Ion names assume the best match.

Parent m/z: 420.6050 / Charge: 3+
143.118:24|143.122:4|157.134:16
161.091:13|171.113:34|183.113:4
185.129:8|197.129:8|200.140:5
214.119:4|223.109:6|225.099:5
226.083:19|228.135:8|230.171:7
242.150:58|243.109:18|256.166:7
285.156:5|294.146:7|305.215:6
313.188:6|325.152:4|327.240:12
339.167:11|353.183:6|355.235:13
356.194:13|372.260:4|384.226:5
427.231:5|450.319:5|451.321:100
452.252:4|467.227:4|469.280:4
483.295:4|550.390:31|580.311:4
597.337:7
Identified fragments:
y1 451.321
y2 550.390
b2 171.113
b3 242.150
b4 355.235
b5 483.295
b6 597.337
b6-NH3 580.311
a2 143.118
a4 327.240
int. AL-CO 157.134
int. AL 185.129
int. NL-CO 200.140
int. NL 228.135
int. QN 243.109
int. AAL 256.166
int. ALQ 313.188
int. LQN 356.194
int. AALQ 384.226
int. ALQN 427.231
int. LQNL 469.280
whole tag 305.215
Putative peptide: VAALQNLVK[TMTpro] [0.99]
Molecular formula: C51[13C]7H103N13[15N]2O15
Theoretical neutral mass: 1258.7934 Da
Precursor error: -0.2 ppm
Cleavages seen: 7 of 8
Protein match: Importin subunit beta-1 (Kpnb1, P70168)
Position in protein: 235-243
Order taken from the database: V1-A2

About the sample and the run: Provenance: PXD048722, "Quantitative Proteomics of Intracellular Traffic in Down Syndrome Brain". Taxonomy: Mus musculus. Conditions of this sample: strain: Ts65Dn x B6C3F1 offspring; material: cerebral cortex synaptic fraction; extract: Triton-insoluble synaptic fraction. Protease for the digest: trypsin. Acquisition instrument: Orbitrap Fusion.